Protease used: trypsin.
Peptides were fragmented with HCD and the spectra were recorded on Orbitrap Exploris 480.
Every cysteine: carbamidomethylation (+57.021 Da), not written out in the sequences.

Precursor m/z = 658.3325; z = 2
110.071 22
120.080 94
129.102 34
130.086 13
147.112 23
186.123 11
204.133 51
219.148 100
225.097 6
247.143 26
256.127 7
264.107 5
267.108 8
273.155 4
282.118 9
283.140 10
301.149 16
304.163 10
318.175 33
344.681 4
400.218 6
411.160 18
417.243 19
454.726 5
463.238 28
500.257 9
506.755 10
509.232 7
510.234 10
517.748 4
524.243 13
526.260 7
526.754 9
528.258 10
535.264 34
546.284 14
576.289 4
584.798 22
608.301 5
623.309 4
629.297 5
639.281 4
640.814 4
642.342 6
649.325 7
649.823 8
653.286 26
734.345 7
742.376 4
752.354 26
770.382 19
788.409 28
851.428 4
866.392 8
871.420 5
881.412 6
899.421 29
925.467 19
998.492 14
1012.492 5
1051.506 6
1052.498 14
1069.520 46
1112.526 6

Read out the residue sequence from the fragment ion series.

The precursor appears at m/z 658.3325 with charge 2+; its neutral mass is 1314.650 Da.

y series | from C-terminus | start H2O + H+ (19.018):
y1 147.112: +128.094 = K
y2 204.133: +57.021 = G
y3 318.175: +114.042 = N
y4 417.243: +99.068 = V
y5 546.284: +129.041 = E
y7 788.409: +242.125 = perhaps E + L/I, or K + N (order unknown)
y8 925.467: +137.058 = H
y9 1012.492: +87.025 = S
y10 1069.520: +57.028 = G
Step from the final y ion to the whole peptide (MH+): 246.14 = perhaps F + V (order unknown)

b ladder from the N-terminus, baseline proton = 1.007:
b2 247.143: +246.136 = perhaps F + V (order unknown)
b3 304.163: +57.020 = G
b5 528.258: +224.095 = perhaps H + S (order unknown)
b7 770.382: +242.124 = perhaps E + L/I, or K + N (order unknown)
b8 899.421: +129.039 = E
b9 998.492: +99.071 = V
b10 1112.526: +114.034 = N
MH+ - H2O - last b ion: 185.12 = perhaps G + K (order unknown)

Putting the steps together: <246.136>GSH<242.124>EVNGK. This is not a full sequence.

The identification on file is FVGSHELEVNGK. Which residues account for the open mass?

FV weighs 246.137, for the gap of 246.136.
EL weighs 242.127, for the gap of 242.124.
The whole peptide comes to 1314.657 Da, against 1314.650 measured.

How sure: very strong
Fragment matches: 219.148 a2+, 120.080 F immonium, 204.133 y2+, 1069.520 y10+, 535.264 y10++, 129.102 y1-H2O+, 318.175 y3+, 899.421 b8+, 463.238 y8++, 788.409 y7+, 247.143 b2+, 147.112 y1+, 584.798 y11++, 110.071 H immonium, 770.382 b7+, 925.467 y8+, 417.243 y4+, 411.160 internal GSHE, 301.149 y3-NH3+, 546.284 y5+, 1052.498 y10-NH3+, 998.492 b9+, 130.086 y1-NH3+, 186.123 y2-H2O+, 304.163 b3+, 506.755 y9++, 528.258 b5+, 500.257 a5+, 526.754 y10-NH3++, 282.118 internal GSH, 267.108 internal HE, 649.823 parent-NH3++, 526.260 y10-H2O++, 509.232 internal HELE, 649.325 parent-H2O++, 400.218 y4-NH3+, 881.412 b8-H2O+, 1112.526 b10+, 225.097 internal SH, 642.342 y6-NH3+, 1051.506 y10-H2O+, 454.726 y8-NH3++, 871.420 a8+, 264.107 internal GSH-H2O, 1012.492 y9+, 576.289 y11-NH3++, 639.281 b6-H2O+